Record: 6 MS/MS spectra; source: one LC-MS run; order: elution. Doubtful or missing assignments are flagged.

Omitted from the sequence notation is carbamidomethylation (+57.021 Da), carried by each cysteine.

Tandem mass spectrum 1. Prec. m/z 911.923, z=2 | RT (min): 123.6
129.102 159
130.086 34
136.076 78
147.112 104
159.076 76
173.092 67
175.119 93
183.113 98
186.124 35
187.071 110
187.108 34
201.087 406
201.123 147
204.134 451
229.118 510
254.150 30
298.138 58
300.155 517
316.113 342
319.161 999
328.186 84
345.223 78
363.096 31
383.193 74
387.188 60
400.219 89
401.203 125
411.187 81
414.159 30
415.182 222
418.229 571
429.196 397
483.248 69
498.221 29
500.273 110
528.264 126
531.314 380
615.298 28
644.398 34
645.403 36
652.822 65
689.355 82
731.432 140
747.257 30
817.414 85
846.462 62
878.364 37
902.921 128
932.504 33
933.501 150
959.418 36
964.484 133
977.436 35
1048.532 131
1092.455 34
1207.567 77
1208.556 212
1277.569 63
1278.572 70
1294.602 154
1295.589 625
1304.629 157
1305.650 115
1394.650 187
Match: QTSDSPGWFQGTADAVR (prob. 0.75)
Ion assignments: 175.119 y1 | 345.223 y3 | 689.355 y7 | 817.414 y8 | 964.484 y9 | 1207.567 y11 | 1304.629 y12 | 652.822 y12 2+ | 615.298 y6-NH3 | 414.159 b4-H2O | 902.921 prec-H2O 2+

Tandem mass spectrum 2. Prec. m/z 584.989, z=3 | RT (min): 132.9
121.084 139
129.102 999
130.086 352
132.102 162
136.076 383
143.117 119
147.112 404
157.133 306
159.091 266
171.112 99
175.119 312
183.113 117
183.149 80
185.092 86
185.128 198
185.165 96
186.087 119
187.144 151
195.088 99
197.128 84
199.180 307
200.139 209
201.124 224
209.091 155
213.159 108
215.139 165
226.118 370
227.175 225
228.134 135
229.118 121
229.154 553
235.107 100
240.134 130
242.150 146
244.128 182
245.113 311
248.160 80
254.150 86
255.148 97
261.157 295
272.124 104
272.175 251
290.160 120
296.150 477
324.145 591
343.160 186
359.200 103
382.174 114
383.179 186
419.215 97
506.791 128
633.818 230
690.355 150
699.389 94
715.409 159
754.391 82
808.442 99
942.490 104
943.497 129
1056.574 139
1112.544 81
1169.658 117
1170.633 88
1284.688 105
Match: HWITDVERVELLNK via the M+1 peak (prob. 0.60)
Ion assignments: 147.112 y1 | 261.157 y2 | 324.145 b2 | 129.102 y1-H2O | 130.086 y1-NH3 | 244.128 y2-NH3 | 419.215 b3-H2O | 296.150 a2 | 159.091 W immonium

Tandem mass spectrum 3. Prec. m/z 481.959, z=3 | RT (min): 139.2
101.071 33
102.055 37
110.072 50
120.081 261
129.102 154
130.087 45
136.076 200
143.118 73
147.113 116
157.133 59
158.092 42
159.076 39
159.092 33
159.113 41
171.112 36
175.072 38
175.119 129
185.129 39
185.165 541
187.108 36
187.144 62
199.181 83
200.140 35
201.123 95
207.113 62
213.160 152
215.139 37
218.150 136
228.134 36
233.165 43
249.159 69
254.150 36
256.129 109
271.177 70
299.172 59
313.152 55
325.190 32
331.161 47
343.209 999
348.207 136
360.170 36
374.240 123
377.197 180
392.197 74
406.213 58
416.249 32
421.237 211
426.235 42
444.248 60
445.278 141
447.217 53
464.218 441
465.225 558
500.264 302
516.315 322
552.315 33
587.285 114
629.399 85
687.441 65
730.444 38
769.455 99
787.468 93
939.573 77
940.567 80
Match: LVSSVGIGTIAAGVAK via the M+1 peak (prob. 0.98)
Chemical formula: C64H115N17O20
Explained intensity: 31%
Bonds covered: 10 of 15
Ion assignments: 147.113 y1 | 218.150 y2 | 159.113 y3 2+ | 374.240 y4 | 445.278 y5 | 516.315 y6 | 629.399 y7 | 730.444 y8 | 787.468 y9 | 213.160 b2 | 129.102 y1-H2O | 130.087 y1-NH3 | 200.140 y2-H2O | 201.123 y2-NH3 | 769.455 y9-H2O | 185.165 a2 | 228.134 int GIG | 299.172 int AAGV | 331.161 int SSVG

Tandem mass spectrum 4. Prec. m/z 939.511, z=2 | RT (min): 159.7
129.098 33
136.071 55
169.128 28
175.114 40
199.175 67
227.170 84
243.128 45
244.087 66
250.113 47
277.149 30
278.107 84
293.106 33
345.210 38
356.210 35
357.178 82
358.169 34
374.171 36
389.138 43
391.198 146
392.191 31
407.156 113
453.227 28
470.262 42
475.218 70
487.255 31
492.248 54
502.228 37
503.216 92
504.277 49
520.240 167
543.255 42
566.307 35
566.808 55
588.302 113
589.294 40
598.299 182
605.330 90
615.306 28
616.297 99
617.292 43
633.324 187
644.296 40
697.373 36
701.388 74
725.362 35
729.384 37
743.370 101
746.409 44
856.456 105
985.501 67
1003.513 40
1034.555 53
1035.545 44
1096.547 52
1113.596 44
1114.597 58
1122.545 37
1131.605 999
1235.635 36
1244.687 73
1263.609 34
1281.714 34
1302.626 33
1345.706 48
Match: ILENYIPPYNATVIEK via the M+1 peak (prob. 0.85)
Chemical formula: C88H137N19O26
Explained intensity: 50%
Bonds covered: 4 of 15
Ion assignments: 1034.555 y9 | 1131.605 y10 | 566.307 y10 2+ | 1244.687 y11 | 470.262 b4 | 633.324 b5 | 746.409 b6 | 1113.596 y10-H2O | 616.297 b5-NH3 | 729.384 b6-NH3 | 605.330 a5 | 357.178 int LEN | 391.198 int NYI | 407.156 int ENY | 520.240 int LENY | 543.255 int PPYNA | 566.808 y10 2+ iso1 | 1114.597 y10-H2O iso1

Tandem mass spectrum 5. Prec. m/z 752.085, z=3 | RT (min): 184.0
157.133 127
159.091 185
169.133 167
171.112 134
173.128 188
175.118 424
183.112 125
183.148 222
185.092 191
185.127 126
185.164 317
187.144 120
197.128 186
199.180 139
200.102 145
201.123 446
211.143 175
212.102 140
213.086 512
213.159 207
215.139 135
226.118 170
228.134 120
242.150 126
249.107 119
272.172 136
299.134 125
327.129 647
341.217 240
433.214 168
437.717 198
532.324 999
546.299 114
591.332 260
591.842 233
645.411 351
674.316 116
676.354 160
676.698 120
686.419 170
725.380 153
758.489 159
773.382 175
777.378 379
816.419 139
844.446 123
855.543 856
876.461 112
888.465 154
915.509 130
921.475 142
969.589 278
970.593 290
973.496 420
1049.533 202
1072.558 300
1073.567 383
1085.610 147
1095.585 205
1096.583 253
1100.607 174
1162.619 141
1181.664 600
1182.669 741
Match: VTFKDGEPVVPDNPIIPFIR via the M+1 peak (prob. 0.99)
Chemical formula: C106H165N25O29
Explained intensity: 51%
Bonds covered: 11 of 19
Ion assignments: 175.118 y1 | 532.324 y4 | 645.411 y5 | 758.489 y6 | 855.543 y7 | 969.589 y8 | 1181.664 y10 | 591.332 y10 2+ | 201.123 b2 | 777.378 b7 | 437.717 b8 2+ | 973.496 b9 | 1072.558 b10 | 183.112 b2-H2O | 173.128 a2 | 327.129 int PDN | 970.593 y8 iso1 | 1073.567 b10 iso1 | 1182.669 y10 iso1

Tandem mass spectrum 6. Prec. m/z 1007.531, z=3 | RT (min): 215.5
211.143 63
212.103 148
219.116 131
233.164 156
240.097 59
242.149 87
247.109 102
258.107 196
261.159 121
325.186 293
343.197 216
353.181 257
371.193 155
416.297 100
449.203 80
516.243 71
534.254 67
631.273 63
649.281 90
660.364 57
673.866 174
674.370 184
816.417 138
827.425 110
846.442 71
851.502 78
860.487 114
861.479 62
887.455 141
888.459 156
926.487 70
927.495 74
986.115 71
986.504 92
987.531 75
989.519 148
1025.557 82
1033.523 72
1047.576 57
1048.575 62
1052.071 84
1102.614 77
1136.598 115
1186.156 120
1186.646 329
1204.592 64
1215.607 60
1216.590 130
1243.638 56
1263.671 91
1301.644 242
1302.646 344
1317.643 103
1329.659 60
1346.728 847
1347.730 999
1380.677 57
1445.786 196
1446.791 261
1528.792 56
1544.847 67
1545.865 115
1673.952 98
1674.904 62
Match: EAGLYDPATGTGTLQVVPLFETVEDLKR via the M+1 peak (prob. 0.85)
Chemical formula: C135H215N33O45
Explained intensity: 52%
Bonds covered: 12 of 27
Ion assignments: 416.297 y3 | 660.364 y5 | 860.487 y7 | 989.519 y8 | 1136.598 y9 | 1346.728 y11 | 673.866 y11 2+ | 1445.786 y12 | 1544.847 y13 | 1186.156 y22 2+ | 1243.638 y23 2+ | 258.107 b3 | 371.193 b4 | 534.254 b5 | 649.281 b6 | 240.097 b3-H2O | 353.181 b4-H2O | 516.243 b5-H2O | 631.273 b6-H2O | 343.197 a4 | 242.149 int AGL | 449.203 int GLYD | 674.370 y11 2+ iso1 | 1347.730 y11 iso1 | 1446.791 y12 iso1

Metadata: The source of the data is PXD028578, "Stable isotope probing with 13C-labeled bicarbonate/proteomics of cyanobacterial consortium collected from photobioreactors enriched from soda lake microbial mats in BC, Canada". Stable isotope probing with 13C-bicarbonate combined with metaproteomics was used to follow carbon transfer from the cyanobacterium Candidatus Phormidium alkaliphilum to heterotrophic members of an alkaliphilic soda-lake consortium. Cultures from a stirred photobioreactor received 2% 13C bicarbonate under a 16:8 h light:dark cycle. Samples were taken initially and at the end of each day and night over two days. Digest: trypsin. Acquisition: HCD on Q Exactive.